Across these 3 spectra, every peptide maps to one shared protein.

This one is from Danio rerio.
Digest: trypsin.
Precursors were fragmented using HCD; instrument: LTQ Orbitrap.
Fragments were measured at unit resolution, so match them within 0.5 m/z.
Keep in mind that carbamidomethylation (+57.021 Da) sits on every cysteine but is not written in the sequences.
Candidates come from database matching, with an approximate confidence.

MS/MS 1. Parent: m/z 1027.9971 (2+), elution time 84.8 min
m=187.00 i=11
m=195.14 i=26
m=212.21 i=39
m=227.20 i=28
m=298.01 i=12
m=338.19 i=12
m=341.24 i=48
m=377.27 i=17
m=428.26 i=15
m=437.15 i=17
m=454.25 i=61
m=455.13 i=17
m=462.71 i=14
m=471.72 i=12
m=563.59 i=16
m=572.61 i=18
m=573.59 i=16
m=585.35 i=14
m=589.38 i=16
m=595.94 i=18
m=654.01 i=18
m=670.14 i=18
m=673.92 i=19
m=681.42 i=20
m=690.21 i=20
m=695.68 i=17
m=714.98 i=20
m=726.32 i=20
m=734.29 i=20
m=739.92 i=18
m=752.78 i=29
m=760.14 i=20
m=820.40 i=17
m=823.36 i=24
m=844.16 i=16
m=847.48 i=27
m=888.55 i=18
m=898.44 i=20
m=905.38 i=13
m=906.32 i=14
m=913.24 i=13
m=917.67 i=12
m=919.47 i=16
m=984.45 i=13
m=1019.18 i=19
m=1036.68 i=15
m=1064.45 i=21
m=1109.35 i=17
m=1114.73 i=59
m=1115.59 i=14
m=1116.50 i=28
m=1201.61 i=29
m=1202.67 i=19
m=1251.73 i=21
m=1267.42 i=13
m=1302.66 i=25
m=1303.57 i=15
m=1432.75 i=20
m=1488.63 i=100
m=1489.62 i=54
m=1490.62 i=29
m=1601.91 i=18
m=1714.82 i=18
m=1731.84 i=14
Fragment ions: 377.27 -> y3 +AMR, 726.32 -> y6 +YSV, 1114.73 -> y9 +PYQ, 1302.66 -> y11 +TS, 1488.63 -> y13 +GE, 1601.91 -> y14 +I, 1714.82 -> y15 +I, 212.21 -> b2 +NP, 341.24 -> b3 +E, 454.25 -> b4 +I, 195.14 -> b2-17, 437.15 -> b4-17, 1731.84 -> b16-18, 1201.61 -> y10 or b11, 1019.18 -> precursor-18^2+, 455.13 -> b4 isotope, 1115.59 -> y9 isotope, 1303.57 -> y11 isotope, 1489.62 -> y13 isotope
Hits: {"NPEIIGETSPYQYSVAMR": "99%"}

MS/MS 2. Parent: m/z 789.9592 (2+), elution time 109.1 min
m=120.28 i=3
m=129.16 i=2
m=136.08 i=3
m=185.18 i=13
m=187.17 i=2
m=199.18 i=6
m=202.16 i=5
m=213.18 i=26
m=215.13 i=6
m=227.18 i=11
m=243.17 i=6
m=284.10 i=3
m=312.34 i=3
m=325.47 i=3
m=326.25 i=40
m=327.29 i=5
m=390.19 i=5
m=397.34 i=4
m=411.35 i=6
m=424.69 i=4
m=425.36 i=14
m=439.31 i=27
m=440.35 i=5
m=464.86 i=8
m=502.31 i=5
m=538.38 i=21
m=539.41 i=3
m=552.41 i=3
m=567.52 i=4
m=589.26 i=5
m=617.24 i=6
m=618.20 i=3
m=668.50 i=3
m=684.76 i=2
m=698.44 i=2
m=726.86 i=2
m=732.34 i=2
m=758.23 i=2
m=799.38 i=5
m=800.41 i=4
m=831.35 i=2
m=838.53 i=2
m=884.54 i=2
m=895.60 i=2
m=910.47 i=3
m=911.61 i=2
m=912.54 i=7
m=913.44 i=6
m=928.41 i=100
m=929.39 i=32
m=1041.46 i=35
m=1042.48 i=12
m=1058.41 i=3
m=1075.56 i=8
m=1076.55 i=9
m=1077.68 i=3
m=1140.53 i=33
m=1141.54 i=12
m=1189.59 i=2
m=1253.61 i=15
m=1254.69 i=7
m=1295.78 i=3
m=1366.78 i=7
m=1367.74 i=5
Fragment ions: 502.31 -> y4, 617.24 -> y5 +D, 732.34 -> y6 +D, 831.35 -> y7 +V, 928.41 -> y8 +P, 464.86 -> y8^2+, 1041.46 -> y9 +I, 1140.53 -> y10 +V, 1253.61 -> y11 +I, 1366.78 -> y12 +I, 213.18 -> b2 +VI, 326.25 -> b3 +I, 439.31 -> b4 +I, 538.38 -> b5 +V, 1077.68 -> b10, 910.47 -> y8-18, 185.18 -> a2, 411.35 -> a4, 440.35 -> b4 isotope, 539.41 -> b5 isotope, 618.20 -> y5 isotope, 929.39 -> y8 isotope, 1042.48 -> y9 isotope, 1141.54 -> y10 isotope, 1254.69 -> y11 isotope, 1367.74 -> y12 isotope
Hits: {"VIIIVIPVDDETPR": "99%"}

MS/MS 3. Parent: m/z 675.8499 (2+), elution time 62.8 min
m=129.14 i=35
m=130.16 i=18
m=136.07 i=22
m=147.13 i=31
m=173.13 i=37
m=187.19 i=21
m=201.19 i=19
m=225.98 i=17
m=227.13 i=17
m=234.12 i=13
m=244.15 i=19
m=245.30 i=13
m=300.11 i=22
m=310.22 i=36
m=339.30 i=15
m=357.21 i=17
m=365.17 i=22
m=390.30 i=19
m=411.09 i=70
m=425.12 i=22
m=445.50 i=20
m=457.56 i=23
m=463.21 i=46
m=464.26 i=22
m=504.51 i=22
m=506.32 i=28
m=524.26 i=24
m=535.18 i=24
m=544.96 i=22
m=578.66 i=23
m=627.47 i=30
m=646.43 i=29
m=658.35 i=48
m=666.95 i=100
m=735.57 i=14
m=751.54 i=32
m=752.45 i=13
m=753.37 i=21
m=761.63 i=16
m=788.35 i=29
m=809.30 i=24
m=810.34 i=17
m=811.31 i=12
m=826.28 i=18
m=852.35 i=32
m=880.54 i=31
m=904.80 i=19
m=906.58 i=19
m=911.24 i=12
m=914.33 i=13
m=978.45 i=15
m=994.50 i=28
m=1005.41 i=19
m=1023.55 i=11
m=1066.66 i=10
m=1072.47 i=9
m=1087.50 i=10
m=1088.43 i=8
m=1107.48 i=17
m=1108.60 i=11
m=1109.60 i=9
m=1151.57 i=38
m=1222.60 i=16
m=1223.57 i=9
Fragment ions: 147.13 -> y1 +K, 310.22 -> y2 +Y, 411.09 -> y3 +T, 524.26 -> y4 +I, 751.54 -> y6 +NL, 880.54 -> y7 +E, 994.50 -> y8 +N, 1107.48 -> y9 +L, 1222.60 -> y10 +D, 244.15 -> b2 +QD, 357.21 -> b3 +L, 129.14 -> y1-18, 506.32 -> y4-18, 227.13 -> b2-17, 809.30 -> b7-18, 1023.55 -> b9-18, 666.95 -> precursor-18^2+, 136.07 -> imm(Y), 752.45 -> y6 isotope, 1108.60 -> y9 isotope, 1223.57 -> y10 isotope
Hits: {"QDLNENLITYK": "99%"}

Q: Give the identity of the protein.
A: FRAS1-related extracellular matrix protein 3 precursor (frem3, B6IDE8).